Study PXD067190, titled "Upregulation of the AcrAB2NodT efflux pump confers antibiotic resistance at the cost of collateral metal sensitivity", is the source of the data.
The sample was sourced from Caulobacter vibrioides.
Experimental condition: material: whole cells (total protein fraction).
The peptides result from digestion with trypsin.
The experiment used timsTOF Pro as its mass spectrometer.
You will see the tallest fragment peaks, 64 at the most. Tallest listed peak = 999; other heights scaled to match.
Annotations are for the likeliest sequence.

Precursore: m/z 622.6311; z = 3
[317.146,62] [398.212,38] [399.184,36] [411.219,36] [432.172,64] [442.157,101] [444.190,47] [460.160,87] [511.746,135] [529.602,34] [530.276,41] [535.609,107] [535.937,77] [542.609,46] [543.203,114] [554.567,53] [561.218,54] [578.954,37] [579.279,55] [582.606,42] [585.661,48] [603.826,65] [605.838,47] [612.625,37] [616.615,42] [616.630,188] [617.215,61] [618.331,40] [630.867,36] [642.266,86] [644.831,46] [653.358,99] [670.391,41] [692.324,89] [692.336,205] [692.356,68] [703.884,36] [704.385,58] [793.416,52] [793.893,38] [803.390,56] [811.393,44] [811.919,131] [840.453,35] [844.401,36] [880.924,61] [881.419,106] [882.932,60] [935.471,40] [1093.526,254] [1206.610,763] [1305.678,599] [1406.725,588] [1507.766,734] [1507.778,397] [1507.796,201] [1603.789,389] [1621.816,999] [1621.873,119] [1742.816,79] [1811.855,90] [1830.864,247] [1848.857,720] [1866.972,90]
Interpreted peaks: 692.336 = y6 | 935.471 = y8 | 511.746 = y9 2+ | 1093.526 = y10 | 1206.610 = y11 | 1305.678 = y12 | 1406.725 = y13 | 1507.778 = y14 | 1621.816 = y15 | 460.160 = b4 | 561.218 = b5 | 844.401 = b8 | 644.831 = y12-NH3 2+ | 1603.789 = y15-H2O | 442.157 = b4-H2O | 543.203 = b5-H2O | 642.266 = b6-H2O | 432.172 = a4 | 616.630 = prec-H2O 3+ | 317.146 = int NTT
Leading candidate: DENTTVIASDKPAAYDR
Confidence: 99%
Molecular formula: C78H124N22O31 | Monoisotopic mass: 1864.8803 Da | Precursor error: -4.7 ppm | Bond coverage: 9 of 16 | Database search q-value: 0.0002 | Protein match: RNA polymerase sigma factor RpoD (rpoD, P52324) | Position in protein: 94-110 | Residues the ladder does not order: D1-E2, D10-K11, P12-R17